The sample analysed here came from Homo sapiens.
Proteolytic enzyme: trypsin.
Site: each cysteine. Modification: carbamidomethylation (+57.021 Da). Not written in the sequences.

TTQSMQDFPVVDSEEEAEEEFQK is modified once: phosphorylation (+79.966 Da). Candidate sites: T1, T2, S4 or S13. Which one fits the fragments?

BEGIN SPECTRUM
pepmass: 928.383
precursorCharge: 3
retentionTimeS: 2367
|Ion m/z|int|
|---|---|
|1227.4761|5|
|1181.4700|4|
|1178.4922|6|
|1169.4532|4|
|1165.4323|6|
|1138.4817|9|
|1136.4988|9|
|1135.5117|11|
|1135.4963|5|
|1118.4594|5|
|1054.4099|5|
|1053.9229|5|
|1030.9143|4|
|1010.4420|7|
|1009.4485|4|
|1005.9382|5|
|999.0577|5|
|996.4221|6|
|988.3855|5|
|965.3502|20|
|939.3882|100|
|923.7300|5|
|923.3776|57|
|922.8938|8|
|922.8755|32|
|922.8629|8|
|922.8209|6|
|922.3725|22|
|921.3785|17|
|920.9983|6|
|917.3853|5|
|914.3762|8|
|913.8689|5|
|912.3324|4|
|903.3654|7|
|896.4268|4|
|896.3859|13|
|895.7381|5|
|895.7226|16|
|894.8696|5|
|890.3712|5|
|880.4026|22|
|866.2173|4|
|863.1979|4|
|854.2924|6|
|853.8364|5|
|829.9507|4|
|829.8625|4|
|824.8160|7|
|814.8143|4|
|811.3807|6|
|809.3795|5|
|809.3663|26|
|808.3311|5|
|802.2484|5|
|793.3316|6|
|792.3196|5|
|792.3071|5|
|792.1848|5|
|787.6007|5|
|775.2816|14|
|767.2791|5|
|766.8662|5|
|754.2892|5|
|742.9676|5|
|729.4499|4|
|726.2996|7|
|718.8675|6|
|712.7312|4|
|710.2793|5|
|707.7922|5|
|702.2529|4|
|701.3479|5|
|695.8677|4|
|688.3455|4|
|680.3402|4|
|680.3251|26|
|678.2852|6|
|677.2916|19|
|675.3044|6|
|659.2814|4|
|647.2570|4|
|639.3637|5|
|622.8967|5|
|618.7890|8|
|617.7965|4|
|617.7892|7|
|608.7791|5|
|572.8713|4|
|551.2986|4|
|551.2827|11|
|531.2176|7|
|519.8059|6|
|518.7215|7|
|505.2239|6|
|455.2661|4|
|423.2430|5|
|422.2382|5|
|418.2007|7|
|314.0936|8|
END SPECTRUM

ion(s): b(6) at 677.2916, y(15)^2 at 922.8755 and b(8) at 939.3882 | fits: S13 | does not fit: S4. Compatible with b(6) at 677.2916, y(15)^2 at 922.8755 and b(8) at 939.3882: S13. Not compatible: T2. The site that agrees with b(6) at 677.2916, y(15)^2 at 922.8755 and b(8) at 939.3882 is S13 and not T1. The modification resides on S13; written in full, TTQSMQDFPVVDS(ph)EEEAEEEFQK.

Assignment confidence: 0.99
Assigned peaks: 939.39 (b(8)); 923.38 (y(15)^2 isotope); 922.88 (y(15)^2); 809.37 (y(6)); 680.33 (y(5)); 922.37 (precursor-18^3); 880.40 (y(7)); 677.29 (b(6)); 921.38 (b(8)-18); 895.72 (precursor-98^3); 775.28 (y(12)^2); 551.28 (y(4)); 1135.51 (b(10)); 1138.48 (y(9)); 914.38 (y(15)-18^2 isotope); 726.30 (y(12)-98^2); 824.82 (y(13)^2); 531.22 (b(5)-18); 505.22 (y(8)^2); 422.24 (y(3)); 1053.92 (y(17)^2); 792.32 (b(7)); 913.87 (y(15)-18^2); 659.28 (b(6)-18); 1009.45 (y(8))